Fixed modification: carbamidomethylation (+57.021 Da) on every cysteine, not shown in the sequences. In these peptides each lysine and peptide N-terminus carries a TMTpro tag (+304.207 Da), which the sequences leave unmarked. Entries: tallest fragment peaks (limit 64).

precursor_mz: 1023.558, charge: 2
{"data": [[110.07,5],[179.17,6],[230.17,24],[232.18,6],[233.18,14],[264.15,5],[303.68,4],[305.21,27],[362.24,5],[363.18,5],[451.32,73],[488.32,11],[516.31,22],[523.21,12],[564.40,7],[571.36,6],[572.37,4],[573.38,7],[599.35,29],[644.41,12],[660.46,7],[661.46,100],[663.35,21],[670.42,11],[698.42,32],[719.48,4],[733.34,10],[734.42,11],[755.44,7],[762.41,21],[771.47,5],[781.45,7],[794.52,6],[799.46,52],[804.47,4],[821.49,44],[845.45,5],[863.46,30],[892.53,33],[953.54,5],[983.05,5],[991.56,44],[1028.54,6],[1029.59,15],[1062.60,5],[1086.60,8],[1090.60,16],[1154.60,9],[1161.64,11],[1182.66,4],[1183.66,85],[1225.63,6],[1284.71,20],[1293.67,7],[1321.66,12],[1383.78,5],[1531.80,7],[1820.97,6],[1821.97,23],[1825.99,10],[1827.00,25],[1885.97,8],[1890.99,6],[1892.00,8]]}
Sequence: PNM(ox)VTPGHACPIK
Match confidence: 0.99
Could also be: none in contention
Modifications: oxidation on M3
Formula: C77[13C]14H150N20[15N]4O24S2
Calculated mass: 2045.1047 Da
Bond coverage: 11 of 12
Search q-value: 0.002
From protein: Fructose-bisphosphate aldolase C (ALDOC, P09972)
Residues: 231-243
Measured neutral mass: 2045.101 Da
Residues whose order the peaks leave open: P1-N2
What each peak is: imm H = 110.07, cleaved tag = 305.21, int(PGHA) = 363.18, y1 = 451.32, a2 = 488.32, b2 = 516.31, int(PGHAC) = 523.21, y2 = 564.40, b3-CH4SO = 599.35, y3 = 661.46, b3 = 663.35, b4-CH4SO = 698.42, b11-NH3²⁺ = 733.34, a4 = 734.42, b4 = 762.41, b5-CH4SO = 799.46, y4-NH3 = 804.47, y4 = 821.49, b5-H2O = 845.45, b5 = 863.46, y5 = 892.53, b7-CH4SO = 953.54, p-CH4SO²⁺ = 991.56, y6 = 1029.59, y7 = 1086.60, b8-CH4SO = 1090.60, b8 = 1154.60, b9-CH4SO = 1161.64, y8 = 1183.66, b9 = 1225.63, y9 = 1284.71, b10-CH4SO = 1321.66, y10 = 1383.78, b12-CH4SO = 1531.80

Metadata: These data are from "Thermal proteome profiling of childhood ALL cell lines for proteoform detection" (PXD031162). The sample is from Homo sapiens. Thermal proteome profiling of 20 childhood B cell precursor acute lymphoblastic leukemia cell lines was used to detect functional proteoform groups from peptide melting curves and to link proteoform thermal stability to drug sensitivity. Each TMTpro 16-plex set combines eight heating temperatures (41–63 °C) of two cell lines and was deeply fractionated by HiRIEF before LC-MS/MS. Conditions of this sample: material: cells; health: childhood B cell precursor acute lymphoblastic leukemia; extract: soluble protein after heat treatment; fraction: 56. The digesting enzyme was trypsin. Fragmentation by HCD; spectra measured on Q Exactive HF.